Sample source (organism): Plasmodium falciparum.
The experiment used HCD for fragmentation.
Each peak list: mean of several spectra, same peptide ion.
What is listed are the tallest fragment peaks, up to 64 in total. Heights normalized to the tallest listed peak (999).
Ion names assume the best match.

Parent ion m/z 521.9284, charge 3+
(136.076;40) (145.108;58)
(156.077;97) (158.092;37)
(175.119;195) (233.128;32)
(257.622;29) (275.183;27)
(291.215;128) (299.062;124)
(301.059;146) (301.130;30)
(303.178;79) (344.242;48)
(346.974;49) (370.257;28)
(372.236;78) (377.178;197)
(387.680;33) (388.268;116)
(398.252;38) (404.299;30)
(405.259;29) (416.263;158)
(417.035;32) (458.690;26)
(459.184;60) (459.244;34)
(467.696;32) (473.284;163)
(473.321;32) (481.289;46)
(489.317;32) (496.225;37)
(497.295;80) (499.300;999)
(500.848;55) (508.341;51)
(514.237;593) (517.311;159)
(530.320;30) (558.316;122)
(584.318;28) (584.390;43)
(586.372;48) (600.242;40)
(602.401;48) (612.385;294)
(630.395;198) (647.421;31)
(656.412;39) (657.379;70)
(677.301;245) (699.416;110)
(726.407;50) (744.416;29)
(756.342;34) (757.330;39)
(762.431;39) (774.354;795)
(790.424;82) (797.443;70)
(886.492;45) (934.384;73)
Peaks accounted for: 175.119 y1+ +R, 377.178 y3+ +SD, 514.237 y4+ +H, 257.622 y4++, 677.301 y5+ +Y, 774.354 y6+ +P, 387.680 y6++, 934.384 y7+ +C(+57.02), 467.696 y7++, 303.178 b2+ +(+144.10)-GT, 416.263 b3+ +L, 517.311 b4+ +T, 630.395 b5+ +L, 790.424 b6+ +C(+57.02), 158.092 y1-NH3+, 496.225 y4-H2O+, 756.342 y6-H2O+, 757.330 y6-NH3+, 458.690 y7-H2O++, 459.184 y7-NH3++, 398.252 b3-H2O+, 499.300 b4-H2O+, 612.385 b5-H2O+, 275.183 a2+, 388.268 a3+, 489.317 a4+, 602.401 a5+, 762.431 a6+, 301.130 internal YH, 600.242 internal PYHSD, 136.076 Imm-Y, 145.108 cleaved tag
Match: (+144.10)-GTLTLC(+57.02)PYHSDR
Certainty: near certain, 99%
Mods: an iTRAQ 4-plex tag on the N-terminus and carbamidomethylation on C6
Calculated monoisotopic mass: 1562.7633 Da
Share of listed intensity explained: 71%
Backbone bonds with an ion: 9 of 11
Residues the ladder does not order: G1-T2, S10-D11